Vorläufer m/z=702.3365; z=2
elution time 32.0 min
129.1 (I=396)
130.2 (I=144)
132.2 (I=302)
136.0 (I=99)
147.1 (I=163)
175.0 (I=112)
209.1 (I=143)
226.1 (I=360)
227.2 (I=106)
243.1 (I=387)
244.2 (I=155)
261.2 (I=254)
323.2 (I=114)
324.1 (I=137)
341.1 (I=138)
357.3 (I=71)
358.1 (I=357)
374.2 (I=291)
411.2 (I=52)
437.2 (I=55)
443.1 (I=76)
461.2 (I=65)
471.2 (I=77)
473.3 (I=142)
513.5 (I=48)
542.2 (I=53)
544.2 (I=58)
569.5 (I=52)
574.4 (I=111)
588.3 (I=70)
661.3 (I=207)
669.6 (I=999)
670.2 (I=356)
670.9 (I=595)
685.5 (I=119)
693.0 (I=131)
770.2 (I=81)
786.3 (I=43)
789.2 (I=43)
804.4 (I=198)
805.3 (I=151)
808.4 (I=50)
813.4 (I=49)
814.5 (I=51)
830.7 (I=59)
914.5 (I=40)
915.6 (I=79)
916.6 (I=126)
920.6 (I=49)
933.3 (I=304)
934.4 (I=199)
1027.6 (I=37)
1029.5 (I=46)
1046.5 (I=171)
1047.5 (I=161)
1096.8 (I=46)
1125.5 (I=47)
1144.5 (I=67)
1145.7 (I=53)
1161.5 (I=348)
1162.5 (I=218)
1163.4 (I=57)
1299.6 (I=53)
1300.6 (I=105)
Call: NQDLEDDTVLNK [0.99]
Modifications: none | Formula: C57H94N16O25 | Calculated mass: 1402.6576 Da | Mass error: +0.6 ppm | Share of listed intensity explained: 45% | Taxon: Xenopus laevis
Peak identities: y1-H2O at 129.1; y1 at 147.1; b2-NH3 at 226.1; b2 at 243.1; y2 at 261.2; b3-NH3 at 341.1; y3-NH3 at 357.3; b3 at 358.1; y3 at 374.2; a4 at 443.1; b4 at 471.2; y4 at 473.3; y5 at 574.4; y7-H2O at 786.3; y7 at 804.4; b8-NH3 at 914.5; y8 at 933.3; y8 M+1 at 934.4; y9-NH3 at 1029.5; y9 at 1046.5; b10-H2O at 1125.5; y10-NH3 at 1144.5; y10 at 1161.5; y10 M+1 at 1162.5

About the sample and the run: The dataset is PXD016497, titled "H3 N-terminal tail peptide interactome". Biological source: Xenopus laevis. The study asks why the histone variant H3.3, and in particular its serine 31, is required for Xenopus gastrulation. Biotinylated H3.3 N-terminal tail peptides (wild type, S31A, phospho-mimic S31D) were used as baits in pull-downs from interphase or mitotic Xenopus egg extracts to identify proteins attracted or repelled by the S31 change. The sample: material: egg extract; extract: biotinylated H3.3 N-terminal tail peptide pull-down, streptavidin beads. Digestion was done with trypsin. Precursors were fragmented using HCD; instrument: Orbitrap Fusion. Fragment masses are of low resolution, good to about 0.5 m/z.